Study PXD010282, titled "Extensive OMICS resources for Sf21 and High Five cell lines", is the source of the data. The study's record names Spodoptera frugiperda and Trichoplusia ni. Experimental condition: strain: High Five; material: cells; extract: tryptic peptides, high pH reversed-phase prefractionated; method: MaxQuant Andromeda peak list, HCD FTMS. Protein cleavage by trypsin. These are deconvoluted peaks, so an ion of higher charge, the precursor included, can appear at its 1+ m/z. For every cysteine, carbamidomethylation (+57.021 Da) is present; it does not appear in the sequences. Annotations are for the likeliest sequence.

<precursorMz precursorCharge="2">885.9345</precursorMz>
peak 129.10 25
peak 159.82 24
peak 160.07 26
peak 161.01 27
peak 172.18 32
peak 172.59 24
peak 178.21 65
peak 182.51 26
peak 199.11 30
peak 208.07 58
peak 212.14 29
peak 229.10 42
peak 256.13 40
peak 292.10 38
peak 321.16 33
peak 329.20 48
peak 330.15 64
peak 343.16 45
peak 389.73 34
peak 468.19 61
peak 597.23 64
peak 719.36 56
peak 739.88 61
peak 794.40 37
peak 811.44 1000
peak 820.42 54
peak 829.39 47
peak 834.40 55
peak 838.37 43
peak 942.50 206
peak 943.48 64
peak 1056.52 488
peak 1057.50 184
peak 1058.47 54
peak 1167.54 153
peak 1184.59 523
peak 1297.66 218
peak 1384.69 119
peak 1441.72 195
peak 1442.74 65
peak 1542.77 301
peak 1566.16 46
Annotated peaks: 329.20: y3 +GPR, 811.44: y8, 942.50: y9 +M, 1056.52: y10 +N, 1184.59: y11 +Q, 1297.66: y12 +L, 1384.69: y13 +S, 1441.72: y14 +G, 1542.77: y15 +T, 820.42: y16^2 +P, 229.10: b2 +MP, 330.15: b3 +T, 829.39: b8, 1057.50: b10 +MP, 794.40: y8-NH3, 1167.54: y11-NH3, 199.11: internal-PT, 256.13: internal-PTG, 343.16: internal-PTGS
Ranked matches: {"MPTGSLQNMPSGLQGPR": "firm, 99%"}
Elemental formula: C73H123N23O24S2; Monoisotopic mass: 1769.8553 Da; Error: -0.5 ppm; Share of listed intensity explained: 79%; Cleavages seen: 11 of 16; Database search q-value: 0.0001; Measured neutral mass: 1769.854 Da